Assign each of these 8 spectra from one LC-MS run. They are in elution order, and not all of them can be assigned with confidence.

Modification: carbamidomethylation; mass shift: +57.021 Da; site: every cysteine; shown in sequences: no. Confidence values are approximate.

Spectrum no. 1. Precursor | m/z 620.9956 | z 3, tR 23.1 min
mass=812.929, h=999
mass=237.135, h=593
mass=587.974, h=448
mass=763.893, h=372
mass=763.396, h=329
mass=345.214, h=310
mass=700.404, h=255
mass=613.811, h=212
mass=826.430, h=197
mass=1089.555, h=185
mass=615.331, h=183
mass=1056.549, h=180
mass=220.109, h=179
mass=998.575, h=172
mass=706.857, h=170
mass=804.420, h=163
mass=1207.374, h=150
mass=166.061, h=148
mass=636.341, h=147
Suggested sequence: VHVLADHGAFNGVAQPTK
Match probability: 90%
Calculated monoisotopic mass: 1859.9642 Da; Intensity explained: 78%; Bond coverage: 8 of 17; Taxon: Ferrimicrobium acidiphilum
Marked peaks:
m/z 345.21: y3
m/z 700.40: y7
m/z 1089.56: y11
m/z 613.81: y12(2+)
m/z 706.86: y14(2+)
m/z 763.40: y15(2+)
m/z 812.93: y16(2+)
m/z 587.97: y17(3+)
m/z 237.14: b2
m/z 804.42: y16-NH3(2+)
m/z 615.33: precursor-NH3(3+)
m/z 763.89: y15(2+) 13C

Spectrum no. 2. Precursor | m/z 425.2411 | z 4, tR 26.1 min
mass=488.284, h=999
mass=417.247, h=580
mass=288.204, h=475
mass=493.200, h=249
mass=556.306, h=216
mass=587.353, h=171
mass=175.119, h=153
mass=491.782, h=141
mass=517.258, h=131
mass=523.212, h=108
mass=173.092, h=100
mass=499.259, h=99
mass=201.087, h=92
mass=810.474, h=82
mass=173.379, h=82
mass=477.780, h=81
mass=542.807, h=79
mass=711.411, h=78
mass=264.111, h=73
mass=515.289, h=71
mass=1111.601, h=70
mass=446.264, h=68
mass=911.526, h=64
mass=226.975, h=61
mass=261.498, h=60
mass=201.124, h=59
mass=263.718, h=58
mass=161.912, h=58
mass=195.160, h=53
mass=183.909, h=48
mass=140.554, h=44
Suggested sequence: KEEKPVVTAEVAELR
Match probability: 99%
Calculated monoisotopic mass: 1696.9359 Da; Intensity explained: 71%; Bond coverage: 10 of 14; Taxon: Ferrimicrobium acidiphilum
Marked peaks:
m/z 175.12: y1
m/z 288.20: y2
m/z 417.25: y3
m/z 488.28: y4
m/z 587.35: y5
m/z 515.29: b4
m/z 711.41: b6
m/z 810.47: b7
m/z 911.53: b8
m/z 491.78: b9(2+)
m/z 1111.60: b10
m/z 556.31: b10(2+)
m/z 173.09: TA internal
m/z 201.09: AE internal
m/z 201.12: VT internal

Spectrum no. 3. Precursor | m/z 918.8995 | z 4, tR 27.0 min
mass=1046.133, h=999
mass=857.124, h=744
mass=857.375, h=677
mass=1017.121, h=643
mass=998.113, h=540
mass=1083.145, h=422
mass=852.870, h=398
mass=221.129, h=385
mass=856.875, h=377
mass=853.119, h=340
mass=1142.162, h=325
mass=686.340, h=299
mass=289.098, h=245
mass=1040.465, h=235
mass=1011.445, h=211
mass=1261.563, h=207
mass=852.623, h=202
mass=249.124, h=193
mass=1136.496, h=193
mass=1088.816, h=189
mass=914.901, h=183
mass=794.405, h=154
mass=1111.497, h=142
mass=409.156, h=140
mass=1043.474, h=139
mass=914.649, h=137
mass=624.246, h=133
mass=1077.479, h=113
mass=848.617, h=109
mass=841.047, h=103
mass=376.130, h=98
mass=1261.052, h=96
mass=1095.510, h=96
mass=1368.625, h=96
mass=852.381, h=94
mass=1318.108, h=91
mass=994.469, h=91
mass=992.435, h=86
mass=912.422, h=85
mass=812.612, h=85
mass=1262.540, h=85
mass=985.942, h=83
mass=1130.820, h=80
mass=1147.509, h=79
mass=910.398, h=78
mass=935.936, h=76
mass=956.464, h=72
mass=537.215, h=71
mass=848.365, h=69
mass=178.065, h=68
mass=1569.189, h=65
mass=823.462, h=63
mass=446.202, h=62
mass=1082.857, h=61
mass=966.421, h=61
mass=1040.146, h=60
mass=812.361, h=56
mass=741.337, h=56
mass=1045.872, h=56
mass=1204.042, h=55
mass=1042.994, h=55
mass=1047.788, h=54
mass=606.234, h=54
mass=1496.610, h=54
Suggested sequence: TFCQSGPCTINNAHNTESFTFYTGNHPHNYR
Match probability: 90%
Calculated monoisotopic mass: 3671.5695 Da; Intensity explained: 64%; Bond coverage: 13 of 30; Taxon: Ferrimicrobium acidiphilum
Marked peaks:
m/z 686.34: y5
m/z 994.47: y8
m/z 1095.51: y9
m/z 985.94: y16(2+)
m/z 1111.50: y18(2+)
m/z 741.34: y18(3+)
m/z 1204.04: y20(2+)
m/z 1261.05: y21(2+)
m/z 841.05: y21(3+)
m/z 912.42: y23(3+)
m/z 998.11: y25(3+)
m/z 1017.12: y26(3+)
m/z 1046.13: y27(3+)
m/z 1088.82: y28(3+)
m/z 1142.16: y29(3+)
m/z 856.88: y29(4+)
m/z 249.12: b2
m/z 409.16: b3
m/z 537.22: b4
m/z 624.25: b5
m/z 606.23: b5-H2O
m/z 221.13: a2
m/z 914.65: precursor-NH3(4+)
m/z 289.10: CQ internal
m/z 376.13: CQS internal
m/z 857.12: y29(4+) 13C
m/z 857.38: y29(4+) 13C2
m/z 914.90: precursor-NH3(4+) 13C
m/z 1261.56: y21(2+) 13C

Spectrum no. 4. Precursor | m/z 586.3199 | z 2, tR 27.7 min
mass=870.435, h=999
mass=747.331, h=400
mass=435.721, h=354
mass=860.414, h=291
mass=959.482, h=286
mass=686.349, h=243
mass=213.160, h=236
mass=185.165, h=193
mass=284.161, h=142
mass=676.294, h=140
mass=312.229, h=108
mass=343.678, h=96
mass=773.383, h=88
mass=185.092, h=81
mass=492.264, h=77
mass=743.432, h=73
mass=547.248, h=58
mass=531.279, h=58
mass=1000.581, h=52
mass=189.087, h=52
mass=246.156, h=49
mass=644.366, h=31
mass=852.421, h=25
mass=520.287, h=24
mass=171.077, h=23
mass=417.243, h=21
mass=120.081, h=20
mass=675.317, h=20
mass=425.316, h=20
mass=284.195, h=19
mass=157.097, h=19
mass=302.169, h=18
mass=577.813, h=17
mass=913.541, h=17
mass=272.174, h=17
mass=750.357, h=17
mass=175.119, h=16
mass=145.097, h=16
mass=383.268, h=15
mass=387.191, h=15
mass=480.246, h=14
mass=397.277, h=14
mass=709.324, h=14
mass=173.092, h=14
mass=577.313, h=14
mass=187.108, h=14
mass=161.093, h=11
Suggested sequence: LVVIAEADDAR
Match probability: 99%
Calculated monoisotopic mass: 1170.6245 Da; Intensity explained: 41%; Bond coverage: 7 of 10; Taxon: Ferrimicrobium acidiphilum
Marked peaks:
m/z 175.12: y1
m/z 246.16: y2
m/z 547.25: y5
m/z 676.29: y6
m/z 747.33: y7
m/z 860.41: y8
m/z 959.48: y9
m/z 480.25: y9(2+)
m/z 213.16: b2
m/z 312.23: b3
m/z 425.32: b4
m/z 185.17: a2
m/z 577.31: precursor-H2O(2+)
m/z 577.81: precursor-NH3(2+)
m/z 383.27: VVIA internal
Probably co-isolated: TASGLVIPDTAK [z=2] - b2 173.09, y5 531.28, y6 644.37, y7 743.43, y9 913.54

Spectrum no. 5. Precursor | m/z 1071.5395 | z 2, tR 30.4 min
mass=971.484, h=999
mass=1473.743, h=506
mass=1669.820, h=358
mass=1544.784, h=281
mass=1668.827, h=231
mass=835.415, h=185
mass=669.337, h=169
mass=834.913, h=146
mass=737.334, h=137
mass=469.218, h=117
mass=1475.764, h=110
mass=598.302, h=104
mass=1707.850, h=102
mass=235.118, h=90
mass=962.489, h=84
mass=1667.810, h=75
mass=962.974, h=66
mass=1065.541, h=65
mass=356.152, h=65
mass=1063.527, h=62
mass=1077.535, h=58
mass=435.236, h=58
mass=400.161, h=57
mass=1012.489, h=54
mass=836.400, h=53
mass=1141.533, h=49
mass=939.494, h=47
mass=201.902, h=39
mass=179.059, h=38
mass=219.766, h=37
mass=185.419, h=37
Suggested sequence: SIPHYAPLADAAVVTTSDGEK
Match probability: 90%
Calculated monoisotopic mass: 2141.0641 Da; Intensity explained: 63%; Bond coverage: 7 of 20; Taxon: Ferrimicrobium acidiphilum
Marked peaks:
m/z 737.33: y7
m/z 836.40: y8
m/z 1077.54: y11
m/z 1473.74: y15
m/z 1544.78: y16
m/z 1707.85: y17
m/z 971.48: y19(2+)
m/z 435.24: b4
m/z 598.30: b5
m/z 669.34: b6
m/z 1065.54: b10
m/z 962.97: y19-NH3(2+)
m/z 235.12: PH internal
m/z 469.22: PHYA internal

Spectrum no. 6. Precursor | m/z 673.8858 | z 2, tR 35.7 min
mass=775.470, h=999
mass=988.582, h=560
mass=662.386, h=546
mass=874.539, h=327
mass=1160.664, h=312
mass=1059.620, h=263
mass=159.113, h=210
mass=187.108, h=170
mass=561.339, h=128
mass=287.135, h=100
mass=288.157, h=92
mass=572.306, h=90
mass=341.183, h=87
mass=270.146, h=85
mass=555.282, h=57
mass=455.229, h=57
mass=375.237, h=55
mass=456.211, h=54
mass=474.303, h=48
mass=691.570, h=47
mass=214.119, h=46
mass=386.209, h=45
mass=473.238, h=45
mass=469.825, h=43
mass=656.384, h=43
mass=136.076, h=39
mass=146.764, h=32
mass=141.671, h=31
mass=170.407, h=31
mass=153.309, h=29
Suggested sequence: SVTANVLTSVTVR
Match probability: 99%
Calculated monoisotopic mass: 1345.7565 Da; Intensity explained: 93%; Bond coverage: 9 of 12; Taxon: Ferrimicrobium acidiphilum
Marked peaks:
m/z 375.24: y3
m/z 474.30: y4
m/z 561.34: y5
m/z 662.39: y6
m/z 775.47: y7
m/z 874.54: y8
m/z 988.58: y9
m/z 1059.62: y10
m/z 1160.66: y11
m/z 187.11: b2
m/z 288.16: b3
m/z 473.24: b5
m/z 572.31: b6
m/z 270.15: b3-H2O
m/z 341.18: b4-H2O
m/z 455.23: b5-H2O
m/z 456.21: b5-NH3
m/z 555.28: b6-NH3
m/z 159.11: a2
m/z 214.12: NV internal
m/z 287.14: TAN internal

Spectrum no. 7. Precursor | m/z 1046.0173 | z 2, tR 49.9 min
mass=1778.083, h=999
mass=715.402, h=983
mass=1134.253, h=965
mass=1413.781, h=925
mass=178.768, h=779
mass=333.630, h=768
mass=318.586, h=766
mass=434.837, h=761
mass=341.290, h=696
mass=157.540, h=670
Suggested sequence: M[+15.9949]DTEGGAELETLIALLDQR
Match probability: 60%
Other contenders: something unlisted 40%
Marked peaks:
m/z 715.40: y6
m/z 1413.78: y12

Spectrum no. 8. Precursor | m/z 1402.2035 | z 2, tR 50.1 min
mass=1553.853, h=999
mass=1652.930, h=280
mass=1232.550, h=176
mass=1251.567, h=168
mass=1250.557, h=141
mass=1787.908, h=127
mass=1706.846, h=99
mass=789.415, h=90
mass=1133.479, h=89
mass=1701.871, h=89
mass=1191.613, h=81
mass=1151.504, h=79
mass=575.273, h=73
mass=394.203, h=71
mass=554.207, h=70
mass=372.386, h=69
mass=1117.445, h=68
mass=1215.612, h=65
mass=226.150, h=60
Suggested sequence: GSGISSDMESTVVPQLLAEIDGVETLR
Match probability: 60%
Other contenders: something unlisted 40%
Marked peaks:
m/z 789.42: y7
m/z 1553.85: y14
m/z 1652.93: y15
m/z 1151.50: b12
m/z 1250.56: b13
m/z 1701.87: b17
m/z 1133.48: b12-H2O
m/z 1232.55: b13-H2O
m/z 1251.57: b13 13C

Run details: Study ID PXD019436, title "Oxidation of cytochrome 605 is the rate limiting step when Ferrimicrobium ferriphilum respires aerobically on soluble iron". Source organism: Ferrimicrobium acidiphilum DSM 19497. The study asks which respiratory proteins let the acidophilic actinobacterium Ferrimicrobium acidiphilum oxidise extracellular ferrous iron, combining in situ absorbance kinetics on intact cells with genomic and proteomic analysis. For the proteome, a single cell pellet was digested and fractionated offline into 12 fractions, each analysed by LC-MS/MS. Experimental condition: strain: DSM 19497; material: cells. Proteolysis: trypsin. Mass spectrometer Orbitrap Fusion, fragmentation HCD.